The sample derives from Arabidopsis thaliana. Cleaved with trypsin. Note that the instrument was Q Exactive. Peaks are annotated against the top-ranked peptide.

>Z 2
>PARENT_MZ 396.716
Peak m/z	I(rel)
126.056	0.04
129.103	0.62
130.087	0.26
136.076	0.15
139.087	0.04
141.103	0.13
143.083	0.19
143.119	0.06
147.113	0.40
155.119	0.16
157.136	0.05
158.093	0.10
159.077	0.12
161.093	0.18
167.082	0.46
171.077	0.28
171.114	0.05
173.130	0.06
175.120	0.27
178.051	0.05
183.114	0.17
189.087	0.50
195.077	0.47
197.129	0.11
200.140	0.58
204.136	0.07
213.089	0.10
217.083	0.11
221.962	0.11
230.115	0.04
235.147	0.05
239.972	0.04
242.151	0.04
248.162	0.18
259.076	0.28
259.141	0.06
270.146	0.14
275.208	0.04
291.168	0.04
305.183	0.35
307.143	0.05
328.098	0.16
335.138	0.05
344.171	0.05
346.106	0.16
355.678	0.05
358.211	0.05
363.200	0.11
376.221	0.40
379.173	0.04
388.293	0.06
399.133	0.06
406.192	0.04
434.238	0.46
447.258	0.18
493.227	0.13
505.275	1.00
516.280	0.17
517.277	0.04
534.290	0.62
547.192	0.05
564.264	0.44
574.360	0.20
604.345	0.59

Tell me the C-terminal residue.
It is arginine (R).

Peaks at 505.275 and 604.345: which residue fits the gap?
The gap amounts to 99.070; the matching residue is valine (V) at residue mass 99.068.

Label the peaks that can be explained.
158.09 -> y1-NH3, 161.09 -> a2, 171.08 -> b2-H2O, 175.12 -> y1, 189.09 -> b2, 230.12 -> int(AAS), 242.15 -> int(VAA), 259.14 -> y2-NH3, 270.15 -> b3-H2O, 363.20 -> y3, 434.24 -> y4, 505.28 -> y5, 604.35 -> y6

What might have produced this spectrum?
1. STVAASTR (prob. 0.98)

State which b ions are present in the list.
b2.

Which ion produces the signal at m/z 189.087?
mz=189.087; ion=b2; description=the first 2 residues (ST), charge 1+

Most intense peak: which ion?
m/z 505.275 is due to y5, that is, the last 5 residues (AASTR), charge 1+.